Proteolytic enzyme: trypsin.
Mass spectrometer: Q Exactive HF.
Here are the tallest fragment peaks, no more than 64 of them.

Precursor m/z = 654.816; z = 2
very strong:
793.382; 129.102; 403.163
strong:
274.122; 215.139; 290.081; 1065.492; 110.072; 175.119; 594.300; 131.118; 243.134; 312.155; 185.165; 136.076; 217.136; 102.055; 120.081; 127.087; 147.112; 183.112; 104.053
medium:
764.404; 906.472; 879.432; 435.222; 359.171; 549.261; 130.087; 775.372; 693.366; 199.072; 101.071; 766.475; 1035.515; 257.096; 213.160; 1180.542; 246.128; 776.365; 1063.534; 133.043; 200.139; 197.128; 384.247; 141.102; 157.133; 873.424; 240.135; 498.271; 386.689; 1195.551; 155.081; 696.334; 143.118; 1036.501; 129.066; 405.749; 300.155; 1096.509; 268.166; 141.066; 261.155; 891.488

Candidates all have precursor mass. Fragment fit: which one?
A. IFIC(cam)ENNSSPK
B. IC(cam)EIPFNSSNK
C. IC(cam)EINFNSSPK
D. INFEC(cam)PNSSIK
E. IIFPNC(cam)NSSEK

B, that is, IC(cam)EIPFNSSNK. Tally of matched b and y ions: 4 for A, 11 for B, 7 for C, 2 for D and 2 for E.

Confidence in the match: 99%
Assignments: imm. E 102.055, imm. F 120.081, y1-18 129.102, y1-17 130.087, imm. C(cam) 133.043, y1 147.112, a2 246.128, y2 261.155, b2 274.122, int PFN 359.171, b3 403.163, y4 435.222, y5 549.261, y6 696.334, y7-18 775.372, y7-17 776.365, y7 793.382, y8 906.472, y9 1035.515, y10 1195.551